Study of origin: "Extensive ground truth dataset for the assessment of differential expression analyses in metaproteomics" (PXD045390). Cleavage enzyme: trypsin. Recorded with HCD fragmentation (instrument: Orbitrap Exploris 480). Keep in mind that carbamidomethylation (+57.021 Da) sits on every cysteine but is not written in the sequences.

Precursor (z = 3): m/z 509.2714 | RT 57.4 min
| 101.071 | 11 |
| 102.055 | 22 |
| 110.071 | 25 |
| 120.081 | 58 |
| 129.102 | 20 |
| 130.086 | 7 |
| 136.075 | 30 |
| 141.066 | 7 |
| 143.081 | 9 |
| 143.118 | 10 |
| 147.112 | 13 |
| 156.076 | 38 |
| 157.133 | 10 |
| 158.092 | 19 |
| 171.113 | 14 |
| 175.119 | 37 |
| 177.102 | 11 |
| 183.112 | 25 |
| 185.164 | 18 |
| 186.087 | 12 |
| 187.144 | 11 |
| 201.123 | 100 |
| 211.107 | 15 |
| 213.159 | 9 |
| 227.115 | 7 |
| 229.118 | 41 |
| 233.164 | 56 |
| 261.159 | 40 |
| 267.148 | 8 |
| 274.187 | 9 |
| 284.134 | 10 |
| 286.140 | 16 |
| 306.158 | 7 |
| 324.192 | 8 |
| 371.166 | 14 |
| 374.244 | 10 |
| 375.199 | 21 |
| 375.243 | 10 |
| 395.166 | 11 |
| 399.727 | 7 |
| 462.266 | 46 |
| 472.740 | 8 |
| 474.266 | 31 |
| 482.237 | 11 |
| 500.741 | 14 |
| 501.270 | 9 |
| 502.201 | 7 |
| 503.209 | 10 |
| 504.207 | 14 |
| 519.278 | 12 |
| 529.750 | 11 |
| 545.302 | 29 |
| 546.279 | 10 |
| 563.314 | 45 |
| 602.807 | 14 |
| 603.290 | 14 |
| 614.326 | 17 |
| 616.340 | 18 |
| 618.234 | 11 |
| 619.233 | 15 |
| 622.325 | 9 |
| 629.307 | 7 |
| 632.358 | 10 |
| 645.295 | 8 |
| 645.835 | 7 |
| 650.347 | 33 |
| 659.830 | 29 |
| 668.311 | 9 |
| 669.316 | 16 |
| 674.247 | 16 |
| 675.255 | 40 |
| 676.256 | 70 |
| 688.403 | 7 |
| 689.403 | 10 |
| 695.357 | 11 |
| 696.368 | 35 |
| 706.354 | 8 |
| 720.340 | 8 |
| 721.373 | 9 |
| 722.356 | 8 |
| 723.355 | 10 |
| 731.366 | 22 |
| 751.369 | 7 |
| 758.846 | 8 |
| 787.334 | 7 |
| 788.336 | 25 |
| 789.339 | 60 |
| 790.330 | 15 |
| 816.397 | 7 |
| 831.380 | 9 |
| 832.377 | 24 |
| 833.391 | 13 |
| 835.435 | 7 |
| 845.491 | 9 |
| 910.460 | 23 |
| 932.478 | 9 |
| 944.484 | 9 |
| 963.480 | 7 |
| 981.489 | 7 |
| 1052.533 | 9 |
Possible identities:
* AIRPEEVDAAVAER 0.90
Modified residues: none | Formula: C64H108N20O23 | Share of listed intensity explained: 16% | Cleavages seen: 7 of 13 | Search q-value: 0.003 | Cleavage: one end was not made by the enzyme
Peaks accounted for: 102.055 = Imm-E | 157.133 = a2 | 158.092 = y1-NH3 | 175.119 = y1 | 375.199 = y3 | 474.266 = y4 | 545.302 = y5 | 616.340 = y6 | 696.368 = b6 | 731.366 = y7 | 910.460 = b8 | 963.480 = b9-H2O | 981.489 = b9 | 1052.533 = b10